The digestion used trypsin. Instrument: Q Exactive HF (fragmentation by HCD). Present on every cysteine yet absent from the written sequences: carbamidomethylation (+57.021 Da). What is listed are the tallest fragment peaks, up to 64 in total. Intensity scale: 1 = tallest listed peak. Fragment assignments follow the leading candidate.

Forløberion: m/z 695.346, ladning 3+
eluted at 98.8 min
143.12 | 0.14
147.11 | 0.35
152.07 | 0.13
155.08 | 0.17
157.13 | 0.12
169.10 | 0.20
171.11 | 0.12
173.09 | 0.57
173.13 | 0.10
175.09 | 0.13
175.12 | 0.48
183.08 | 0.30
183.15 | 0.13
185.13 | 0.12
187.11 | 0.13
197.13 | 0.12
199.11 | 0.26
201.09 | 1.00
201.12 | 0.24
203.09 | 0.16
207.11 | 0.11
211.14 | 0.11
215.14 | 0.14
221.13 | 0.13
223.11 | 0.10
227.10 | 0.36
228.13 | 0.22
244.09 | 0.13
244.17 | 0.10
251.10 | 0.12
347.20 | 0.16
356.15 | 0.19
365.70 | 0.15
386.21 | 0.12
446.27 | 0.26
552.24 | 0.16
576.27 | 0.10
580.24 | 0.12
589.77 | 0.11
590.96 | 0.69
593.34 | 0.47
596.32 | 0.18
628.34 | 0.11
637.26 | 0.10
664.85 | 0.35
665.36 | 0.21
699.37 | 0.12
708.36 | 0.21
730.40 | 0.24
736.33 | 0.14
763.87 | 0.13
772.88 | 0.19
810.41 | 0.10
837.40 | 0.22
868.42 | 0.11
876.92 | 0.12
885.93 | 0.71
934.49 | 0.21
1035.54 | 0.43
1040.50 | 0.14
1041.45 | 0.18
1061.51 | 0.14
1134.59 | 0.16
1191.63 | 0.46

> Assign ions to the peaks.
175.12 (y1 +R), 347.20 (y3 +TA), 446.27 (y4 +V), 593.34 (y5 +F), 730.40 (y6 +H), 365.70 (y6(2+)), 934.49 (y8 +GF), 1035.54 (y9 +T), 1191.63 (y11 +GV), 596.32 (y11(2+)), 664.85 (y12(2+) +H), 708.36 (y13(2+) +S), 772.88 (y14(2+) +E), 837.40 (y15(2+) +E), 885.93 (y16(2+) +P), 590.96 (y16(3+)), 201.09 (b2 +EA), 876.92 (y16-18(2+)), 183.08 (b2-18), 173.09 (a2), 157.13 (internal AL-28), 183.15 (internal LP-28), 185.13 (internal AL), 199.11 (internal PE-28), 211.14 (internal LP), 227.10 (internal PE), 356.15 (internal PEE), 580.24 (internal PEESH), 637.26 (internal PEESHG)

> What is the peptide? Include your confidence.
{"EALPEESHGVTGFHFVTAR": "99%"}